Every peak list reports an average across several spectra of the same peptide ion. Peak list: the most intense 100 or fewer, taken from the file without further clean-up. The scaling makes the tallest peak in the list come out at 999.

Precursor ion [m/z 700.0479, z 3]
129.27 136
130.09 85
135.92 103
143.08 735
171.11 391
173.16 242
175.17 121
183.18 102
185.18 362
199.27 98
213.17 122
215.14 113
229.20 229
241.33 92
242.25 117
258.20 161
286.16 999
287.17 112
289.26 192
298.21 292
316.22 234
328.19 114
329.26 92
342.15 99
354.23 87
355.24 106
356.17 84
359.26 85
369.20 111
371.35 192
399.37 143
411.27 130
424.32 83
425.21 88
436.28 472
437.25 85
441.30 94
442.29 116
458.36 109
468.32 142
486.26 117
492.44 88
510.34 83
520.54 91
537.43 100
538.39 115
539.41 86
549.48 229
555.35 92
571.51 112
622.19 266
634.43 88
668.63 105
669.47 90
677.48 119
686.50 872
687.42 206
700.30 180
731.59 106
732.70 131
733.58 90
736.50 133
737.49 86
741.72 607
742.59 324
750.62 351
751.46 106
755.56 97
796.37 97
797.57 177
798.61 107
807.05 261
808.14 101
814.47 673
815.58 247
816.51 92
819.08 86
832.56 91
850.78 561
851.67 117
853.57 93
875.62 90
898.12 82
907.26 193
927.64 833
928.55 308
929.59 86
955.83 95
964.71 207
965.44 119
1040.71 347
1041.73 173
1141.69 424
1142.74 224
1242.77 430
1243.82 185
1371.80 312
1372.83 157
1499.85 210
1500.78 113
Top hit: AVDLSIQETTIIQHIFGGR (99%)
Mods: none
Theoretical neutral mass: 2097.1219 Da
Matched intensity: 58%
Labelled peaks:
| m/z | ion |
|---|---|
| 143.08 | a2 |
| 171.11 | b2 |
| 175.17 | y1 |
| 215.14 | y2-NH3 |
| 258.20 | a3 |
| 286.16 | b3 |
| 289.26 | y3 |
| 399.37 | b4 |
| 436.28 | y4 |
| 437.25 | y4 isotope |
| 458.36 | a5 or y12+++ |
| 468.32 | b5-H2O |
| 486.26 | b5 |
| 549.48 | y5 |
| 571.51 | y10++ |
| 622.19 | y11++ |
| 686.50 | y6 or y12++ |
| 750.62 | y13++ |
| 807.05 | y14++ |
| 814.47 | y7 |
| 815.58 | y7 isotope |
| 850.78 | y15++ |
| 907.26 | y16++ |
| 927.64 | y8 |
| 928.55 | y8 isotope |
| 964.71 | y17++ |
| 1040.71 | y9 |
| 1041.73 | y9 isotope |
| 1141.69 | y10 |
| 1142.74 | y10 isotope |
| 1242.77 | y11 |
| 1243.82 | y11 isotope |
| 1371.80 | y12 |
| 1372.83 | y12 isotope |
| 1499.85 | y13 |
| 1500.78 | y13 isotope |

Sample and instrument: Material from Zea mays was analysed. Frag. method: HCD. Fragments were measured at unit resolution, so match them within 0.5 m/z.